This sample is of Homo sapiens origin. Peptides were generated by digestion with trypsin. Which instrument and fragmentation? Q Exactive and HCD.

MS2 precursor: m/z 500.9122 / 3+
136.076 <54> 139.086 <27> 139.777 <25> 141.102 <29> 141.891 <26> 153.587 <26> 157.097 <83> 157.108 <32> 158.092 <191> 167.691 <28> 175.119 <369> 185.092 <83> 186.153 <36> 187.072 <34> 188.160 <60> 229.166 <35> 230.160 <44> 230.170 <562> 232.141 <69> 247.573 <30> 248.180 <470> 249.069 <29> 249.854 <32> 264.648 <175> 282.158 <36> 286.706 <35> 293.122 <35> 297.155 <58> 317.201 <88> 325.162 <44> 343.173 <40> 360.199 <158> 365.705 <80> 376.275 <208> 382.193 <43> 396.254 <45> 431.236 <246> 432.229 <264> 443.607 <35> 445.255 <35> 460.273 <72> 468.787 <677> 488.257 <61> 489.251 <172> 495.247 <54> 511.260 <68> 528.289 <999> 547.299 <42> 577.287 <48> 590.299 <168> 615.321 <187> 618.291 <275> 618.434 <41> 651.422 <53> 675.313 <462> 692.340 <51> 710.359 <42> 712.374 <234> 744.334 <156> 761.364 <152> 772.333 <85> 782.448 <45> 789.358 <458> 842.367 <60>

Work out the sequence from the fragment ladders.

The 3+ precursor ion, m/z 500.9122, has neutral mass 1499.715 Da.

With water plus a proton (19.018) as the starting point, the y ladder from the C-terminus reads:
y1 175.119: +156.101 = R
y2 232.141: +57.022 = G
y3 360.199: +128.058 = Q
y4 431.236: +71.037 = A
y5 528.289: +97.053 = P
y6 615.321: +87.032 = S
y7 712.374: +97.053 = P
Going from the last y ion to the whole peptide (MH+): 788.35 = an unread stretch

Reading from the N-terminal end, the b series starts at a proton (1.007):
b1 317.201: +316.194 = S with the terminal +229.16
b2 432.229: +115.028 = D
b3 489.251: +57.022 = G
b4 618.291: +129.040 = E
b5 675.313: +57.022 = G
b6 789.358: +114.045 = N

Matched peptide: (tmt)-SDGEGNPSPAQGR. Calculated mass: 1499.717 Da.

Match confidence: 99%
Marked peaks:
157.097 internal-PS-CO
157.108 y1-H2O
158.092 y1-NH3
175.119 y1
185.092 internal-PS
187.072 internal-GE
230.170 whole tag
232.141 y2
264.648 y5^2
297.155 internal-PAQ
317.201 b1
343.173 y3-NH3
360.199 y3
431.236 y4
432.229 b2
489.251 b3
511.260 y5-NH3
528.289 y5
590.299 a4
615.321 y6
618.291 b4
675.313 b5
712.374 y7
761.364 a6
772.333 b6-NH3
789.358 b6